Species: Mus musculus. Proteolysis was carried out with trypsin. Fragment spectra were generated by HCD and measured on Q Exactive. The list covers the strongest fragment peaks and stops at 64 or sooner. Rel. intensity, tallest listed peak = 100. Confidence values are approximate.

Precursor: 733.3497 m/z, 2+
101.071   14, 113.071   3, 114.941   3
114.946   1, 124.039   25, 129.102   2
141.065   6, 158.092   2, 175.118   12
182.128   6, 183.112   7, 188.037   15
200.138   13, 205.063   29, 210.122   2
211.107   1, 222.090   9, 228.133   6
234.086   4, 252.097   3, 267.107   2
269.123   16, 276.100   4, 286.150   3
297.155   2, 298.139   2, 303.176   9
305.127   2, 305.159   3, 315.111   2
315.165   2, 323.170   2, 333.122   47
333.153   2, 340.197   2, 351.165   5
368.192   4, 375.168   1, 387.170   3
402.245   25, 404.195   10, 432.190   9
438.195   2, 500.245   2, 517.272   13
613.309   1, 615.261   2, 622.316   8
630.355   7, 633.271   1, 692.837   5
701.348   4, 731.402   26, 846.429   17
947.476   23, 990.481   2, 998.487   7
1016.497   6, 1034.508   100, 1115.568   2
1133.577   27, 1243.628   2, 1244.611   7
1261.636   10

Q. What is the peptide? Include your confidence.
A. GM[Oxidation]QVSTDTLDVQR
Certainty: secure, 99%

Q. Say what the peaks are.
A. 101.07 Imm-Q, 141.07 b2-CH4SO, 158.09 y1-NH3, 175.12 y1, 200.14 internal QV-CO, 205.06 b2, 228.13 internal QV, 269.12 b3-CH4SO, 276.10 internal M[Oxidation]Q, 286.15 y2-NH3, 297.16 internal QVS-H2O, 303.18 y2, 305.13 a3, 315.11 b3-H2O, 315.17 internal QVS, 333.12 b3, 368.19 b4-CH4SO, 375.17 internal M[Oxidation]QV, 402.25 y3, 404.20 a4, 432.19 b4, 500.25 y4-NH3, 517.27 y4, 622.32 y11-H2O 2+, 630.36 y5, 701.35 parent-CH4SO 2+, 731.40 y6, 846.43 y7, 947.48 y8, 1016.50 y9-H2O, 1034.51 y9, 1115.57 y10-H2O, 1133.58 y10, 1243.63 y11-H2O, 1244.61 y11-NH3, 1261.64 y11

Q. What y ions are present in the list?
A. y1, y2, y3, y4, y5, y6, y7, y8, y9, y10 and y11.